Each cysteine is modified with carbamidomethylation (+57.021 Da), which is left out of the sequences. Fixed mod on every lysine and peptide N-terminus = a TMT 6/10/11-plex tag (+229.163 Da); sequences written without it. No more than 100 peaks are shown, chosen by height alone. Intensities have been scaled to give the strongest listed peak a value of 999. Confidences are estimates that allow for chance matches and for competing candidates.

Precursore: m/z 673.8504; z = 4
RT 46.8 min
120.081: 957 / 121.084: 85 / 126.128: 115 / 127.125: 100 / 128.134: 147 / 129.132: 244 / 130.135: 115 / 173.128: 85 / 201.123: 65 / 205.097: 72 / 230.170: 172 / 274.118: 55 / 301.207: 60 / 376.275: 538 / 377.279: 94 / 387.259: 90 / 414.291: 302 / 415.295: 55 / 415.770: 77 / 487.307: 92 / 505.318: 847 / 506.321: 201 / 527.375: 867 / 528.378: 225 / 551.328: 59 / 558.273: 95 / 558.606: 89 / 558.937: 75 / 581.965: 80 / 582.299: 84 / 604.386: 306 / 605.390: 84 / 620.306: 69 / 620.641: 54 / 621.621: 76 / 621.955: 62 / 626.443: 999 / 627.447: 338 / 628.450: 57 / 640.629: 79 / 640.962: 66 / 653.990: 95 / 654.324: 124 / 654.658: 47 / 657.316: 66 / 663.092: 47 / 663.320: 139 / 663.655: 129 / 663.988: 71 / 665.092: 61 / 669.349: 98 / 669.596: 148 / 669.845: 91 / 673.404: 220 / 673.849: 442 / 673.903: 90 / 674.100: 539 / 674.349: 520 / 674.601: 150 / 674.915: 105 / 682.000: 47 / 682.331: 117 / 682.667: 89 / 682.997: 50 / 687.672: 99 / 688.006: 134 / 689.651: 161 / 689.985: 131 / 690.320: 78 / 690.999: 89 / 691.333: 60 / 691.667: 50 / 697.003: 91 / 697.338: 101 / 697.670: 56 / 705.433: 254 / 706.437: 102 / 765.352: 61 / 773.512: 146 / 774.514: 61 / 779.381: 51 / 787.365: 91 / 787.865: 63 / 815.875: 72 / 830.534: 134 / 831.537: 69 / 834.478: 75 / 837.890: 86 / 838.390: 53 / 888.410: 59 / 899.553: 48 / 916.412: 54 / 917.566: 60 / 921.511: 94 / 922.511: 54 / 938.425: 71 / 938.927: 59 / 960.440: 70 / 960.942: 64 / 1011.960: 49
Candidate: ALIVFGSTTGNTENVSETVEK and a calcium ion in place of two protons (+37.947 Da), position not fixed by the fragments
Certainty: probable
Organism: Oceanidesulfovibrio marinus
Ions assigned: 376.275 (y1), 505.318 (y2), 604.386 (y3), 705.433 (y4), 834.478 (y5), 921.511 (y6), 787.365 (y12^2), 837.890 (y13^2), 888.410 (y14^2), 960.440 (y16^2), 301.207 (b1), 414.291 (b2), 527.375 (b3), 626.443 (b4), 773.512 (b5), 830.534 (b6), 917.566 (b7), 487.307 (y2-H2O), 899.553 (b7-H2O), 669.349 (prec-H2O^4), 669.596 (prec-NH3^4), 673.849 (prec^4), 173.128 (internal TV-CO), 201.123 (internal TV), 205.097 (internal FG), 120.081 (Imm-F), 230.170 (intact tag), 126.128 (reporter), 127.125 (reporter), 128.134 (reporter), 129.132 (reporter), 130.135 (reporter), 121.084 (Imm-F isotope), 377.279 (y1 isotope), 415.295 (b2 isotope), 506.321 (y2 isotope), 528.378 (b3 isotope), 605.390 (y3 isotope), 627.447 (b4 isotope), 628.450 (b4 2nd isotope), 669.845 (prec-NH3^4 isotope), 674.100 (prec^4 isotope), 674.349 (prec^4 2nd isotope), 674.601 (prec^4 3rd isotope), 706.437 (y4 isotope), 774.514 (b5 isotope), 787.865 (y12^2 isotope), 831.537 (b6 isotope), 838.390 (y13^2 isotope), 922.511 (y6 isotope), 960.942 (y16^2 isotope)

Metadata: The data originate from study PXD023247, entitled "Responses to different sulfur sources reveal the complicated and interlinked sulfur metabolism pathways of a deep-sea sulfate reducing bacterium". Organism: Oceanidesulfovibrio marinus. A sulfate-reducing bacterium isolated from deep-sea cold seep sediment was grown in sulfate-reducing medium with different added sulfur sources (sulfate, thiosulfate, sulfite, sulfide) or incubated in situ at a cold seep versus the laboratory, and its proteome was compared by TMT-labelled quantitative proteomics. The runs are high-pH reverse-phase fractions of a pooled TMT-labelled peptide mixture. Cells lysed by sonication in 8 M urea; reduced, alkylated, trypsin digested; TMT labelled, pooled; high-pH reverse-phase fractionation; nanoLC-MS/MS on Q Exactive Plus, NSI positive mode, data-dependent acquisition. Experimental condition: run type: fraction series; strain: CS1; material: cells. Proteins were proteolysed with trypsin. Tandem mass spectra were obtained on Q Exactive Plus by means of HCD fragmentation.